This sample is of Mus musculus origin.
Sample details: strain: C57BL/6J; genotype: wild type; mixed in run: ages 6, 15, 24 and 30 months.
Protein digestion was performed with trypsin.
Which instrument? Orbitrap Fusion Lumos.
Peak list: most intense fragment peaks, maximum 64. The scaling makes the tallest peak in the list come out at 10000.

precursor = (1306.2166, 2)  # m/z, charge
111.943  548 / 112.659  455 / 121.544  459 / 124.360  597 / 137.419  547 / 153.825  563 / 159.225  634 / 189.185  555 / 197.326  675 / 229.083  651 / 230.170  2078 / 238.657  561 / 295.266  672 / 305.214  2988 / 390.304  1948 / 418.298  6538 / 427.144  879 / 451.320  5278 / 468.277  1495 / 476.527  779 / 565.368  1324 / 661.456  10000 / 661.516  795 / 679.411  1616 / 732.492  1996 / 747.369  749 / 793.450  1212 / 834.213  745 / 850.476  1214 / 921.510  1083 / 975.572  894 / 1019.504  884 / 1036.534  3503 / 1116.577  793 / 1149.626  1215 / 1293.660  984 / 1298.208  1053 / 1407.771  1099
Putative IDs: {"[TMTpro]-IFNNGADLSGITEENAPLK[TMTpro]": "firm, 99%"}
Modified residues: a TMTpro tag on the N-terminus and a TMTpro tag on K19
Precursor neutral mass: 2610.419 Da
Marked peaks:
305.214: cleaved tag
390.304: a1
418.298: b1
451.320: y1
565.368: b2
661.456: y3
679.411: b3
732.492: y4
793.450: b4
850.476: b5
921.510: b6
975.572: y6
1019.504: b7-NH3
1036.534: b7
1149.626: b8
1293.660: b10